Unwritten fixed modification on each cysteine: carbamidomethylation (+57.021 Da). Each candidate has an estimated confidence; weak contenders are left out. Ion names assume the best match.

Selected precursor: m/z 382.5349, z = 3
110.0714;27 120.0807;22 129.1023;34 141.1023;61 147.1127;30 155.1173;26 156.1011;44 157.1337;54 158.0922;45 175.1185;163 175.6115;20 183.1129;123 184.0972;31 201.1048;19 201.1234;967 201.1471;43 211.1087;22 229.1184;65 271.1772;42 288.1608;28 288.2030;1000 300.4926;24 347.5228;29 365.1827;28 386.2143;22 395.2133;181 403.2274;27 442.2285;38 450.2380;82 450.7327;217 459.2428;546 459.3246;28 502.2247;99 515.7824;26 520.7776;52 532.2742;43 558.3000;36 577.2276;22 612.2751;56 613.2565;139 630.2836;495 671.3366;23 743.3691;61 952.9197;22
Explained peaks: y_1 +R at 175.12, y_2 +I at 288.20, y_3 +D at 403.23, y_4 +E at 532.27, y_6++ +TR at 395.21, y_7++ +Q at 459.24, y_8++ +L at 515.78, b_2 +DL at 229.12, b_6 at 743.37, y_1-NH3 at 158.09, y_2-NH3 at 271.18, y_5-NH3 at 671.34, y_6-H2O++ at 386.21, y_7-H2O++ at 450.24, y_7-NH3++ at 450.73, b_2-H2O at 211.11, a_2 at 201.12, int. TRED at 502.22
Peptide candidates:
1) DLQTREDIR 99%
PTMs: none
Error: -0.7 ppm
Cleavages seen: 7 of 8
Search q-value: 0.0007
Measured neutral mass: 1144.583 Da
Order taken from the database: T4-R5

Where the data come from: The study's record names Homo sapiens and Mus musculus. Sample conditions: strain: C57BL/6; material: cerebellum; genotype: Sacs knockout; extract: whole tissue lysate (8 M urea); method: Orbitrap Exploris 480. Protease for the digest: trypsin. Peptides were fragmented with HCD.